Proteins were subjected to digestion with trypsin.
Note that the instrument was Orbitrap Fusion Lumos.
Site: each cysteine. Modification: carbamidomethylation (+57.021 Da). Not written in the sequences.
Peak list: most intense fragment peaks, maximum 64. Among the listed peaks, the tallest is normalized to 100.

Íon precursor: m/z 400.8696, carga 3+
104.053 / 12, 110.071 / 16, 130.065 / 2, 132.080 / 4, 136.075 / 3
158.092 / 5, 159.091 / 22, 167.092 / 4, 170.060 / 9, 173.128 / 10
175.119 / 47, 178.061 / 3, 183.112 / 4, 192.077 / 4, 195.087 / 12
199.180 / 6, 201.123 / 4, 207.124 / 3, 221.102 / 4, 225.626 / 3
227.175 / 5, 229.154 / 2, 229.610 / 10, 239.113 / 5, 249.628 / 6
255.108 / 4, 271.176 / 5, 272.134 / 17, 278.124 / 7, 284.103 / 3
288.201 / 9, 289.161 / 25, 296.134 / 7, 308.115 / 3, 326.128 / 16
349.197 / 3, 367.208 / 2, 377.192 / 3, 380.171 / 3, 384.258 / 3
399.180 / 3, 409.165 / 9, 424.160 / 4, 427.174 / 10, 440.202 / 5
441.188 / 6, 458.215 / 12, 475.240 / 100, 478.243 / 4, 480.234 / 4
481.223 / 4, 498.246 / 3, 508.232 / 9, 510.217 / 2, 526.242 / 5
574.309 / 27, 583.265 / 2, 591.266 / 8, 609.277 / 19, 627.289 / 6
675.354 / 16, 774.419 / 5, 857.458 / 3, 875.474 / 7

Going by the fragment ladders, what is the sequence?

From precursor m/z 400.8696 and charge 3+, the neutral mass comes to 1199.587 Da.

Reading the y ions from the C-terminus, with water plus a proton (19.018) as the start:
y1 175.119: +156.101 = R
y2 289.161: +114.042 = N
y3 475.240: +186.079 = W
y4 574.309: +99.069 = V
y5 675.354: +101.045 = T
y6 774.419: +99.065 = V
y7 875.474: +101.055 = T
Subtract the last y ion from the whole peptide (MH+): 325.12 = unidentified residues

Stepping through the b ions from the N-terminus, beginning from a proton (1.007):
b(n) 326.128: +325.121 = unidentified residues
b(n) 427.174: +101.046 = T
b(n) 526.242: +99.068 = V
b(n) 627.289: +101.047 = T

What the steps support is (325.121 Da)TVTVWNR; they leave the rest open.

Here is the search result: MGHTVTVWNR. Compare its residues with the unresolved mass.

MGH accounts for the 325.121 gap (calc. 325.121).
Its calculated mass is 1199.587 Da, and the precursor gives 1199.587.

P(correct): 0.99
Peak assignments: y3 at 475.240, y1 at 175.119, y4 at 574.309, y2 at 289.161, W immonium at 159.091, b6-18 at 609.277, y2-17 at 272.134, y5 at 675.354, H immonium at 110.071, b3 at 326.128, int(GH) at 195.087, y3-17 at 458.215, M immonium at 104.053, int(TV-28) at 173.128, b4 at 427.174, y3-17^2 at 229.610, b5-18 at 508.232, b4-18 at 409.165, y7 at 875.474, int(GHT-18) at 278.124, int(GHT) at 296.134, b6 at 627.289, y6 at 774.419, int(HT) at 239.113, y1-17 at 158.092, b5 at 526.242, int(GH-28) at 167.092, int(TV-18) at 183.112, int(HT-18) at 221.102, int(TV) at 201.123, y7-18 at 857.458, b3-18 at 308.115, a5 at 498.246, a4 at 399.180